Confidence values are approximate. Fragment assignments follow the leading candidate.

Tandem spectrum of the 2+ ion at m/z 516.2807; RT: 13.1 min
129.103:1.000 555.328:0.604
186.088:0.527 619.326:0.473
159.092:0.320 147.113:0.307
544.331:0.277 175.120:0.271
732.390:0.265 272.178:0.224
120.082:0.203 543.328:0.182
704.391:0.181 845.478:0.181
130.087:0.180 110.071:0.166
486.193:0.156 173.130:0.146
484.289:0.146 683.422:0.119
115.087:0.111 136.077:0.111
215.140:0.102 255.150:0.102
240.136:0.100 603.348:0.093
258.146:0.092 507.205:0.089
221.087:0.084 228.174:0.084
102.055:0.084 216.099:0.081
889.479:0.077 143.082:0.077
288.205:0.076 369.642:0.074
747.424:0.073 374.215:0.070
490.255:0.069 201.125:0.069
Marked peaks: y1 = 147.113, y4 = 490.255, y6 = 732.390, y7 = 845.478, y1-H2O = 129.103, y1-NH3 = 130.087, y2-H2O = 258.146, a2 = 272.178, Imm-E = 102.055, Imm-W = 159.092
Rank 1: WLNKDVEK
Chance of being right: 99%
Modified residues: none | Formula: C47H74N12O14 | Mass error: +2.0 ppm | Share of listed intensity explained: 36% | Cleavages seen: 4 of 7 | Organism: Saccharomyces cerevisiae | Measured neutral mass: 1030.547 Da | Residues whose order the peaks leave open: N3-K4, D5-E7

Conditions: In terms of species, the sample is from Saccharomyces cerevisiae. The sample: material: mitochondria; genotype: fmp40 deletion; method: Orbitrap Exploris 480, DDA positive mode. The protease here was trypsin. Dissociation method: HCD.